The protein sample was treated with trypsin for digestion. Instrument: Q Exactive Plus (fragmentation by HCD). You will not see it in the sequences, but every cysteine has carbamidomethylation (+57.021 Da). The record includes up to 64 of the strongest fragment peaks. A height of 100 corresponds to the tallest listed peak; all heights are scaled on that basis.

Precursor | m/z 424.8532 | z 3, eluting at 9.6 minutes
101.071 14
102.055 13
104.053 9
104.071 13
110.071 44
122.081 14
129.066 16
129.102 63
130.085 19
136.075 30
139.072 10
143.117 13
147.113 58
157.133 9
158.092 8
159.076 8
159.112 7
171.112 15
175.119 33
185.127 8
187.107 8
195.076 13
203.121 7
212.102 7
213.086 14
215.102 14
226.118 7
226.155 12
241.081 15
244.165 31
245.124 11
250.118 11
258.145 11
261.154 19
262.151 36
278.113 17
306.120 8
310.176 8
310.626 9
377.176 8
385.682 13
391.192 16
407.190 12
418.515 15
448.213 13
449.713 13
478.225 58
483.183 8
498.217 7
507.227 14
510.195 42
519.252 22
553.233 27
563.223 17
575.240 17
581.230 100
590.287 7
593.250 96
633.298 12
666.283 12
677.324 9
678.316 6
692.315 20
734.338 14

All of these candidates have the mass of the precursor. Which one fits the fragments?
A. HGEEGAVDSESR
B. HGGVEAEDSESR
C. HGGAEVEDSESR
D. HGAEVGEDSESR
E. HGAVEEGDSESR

Answer: A (HGEEGAVDSESR). b and y ions with a match: 8 for A, 5 for B, 5 for C, 5 for D and 5 for E.

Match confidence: secure
Ions assigned: y1 (175.119), y2 (262.151), y3 (391.192), y4 (478.225), y5 (593.250), y6 (692.315), b5 (510.195), b6 (581.230), y1-NH3 (158.092), y2-NH3 (245.124), y5-H2O (575.240), b3-H2O (306.120), b6-H2O (563.223), a6 (553.233), int GA-CO (101.071), int GA (129.066), int AV-CO (143.117), int AV (171.112), int VD-CO (187.107), int VD (215.102), Imm-E (102.055), Imm-H (110.071)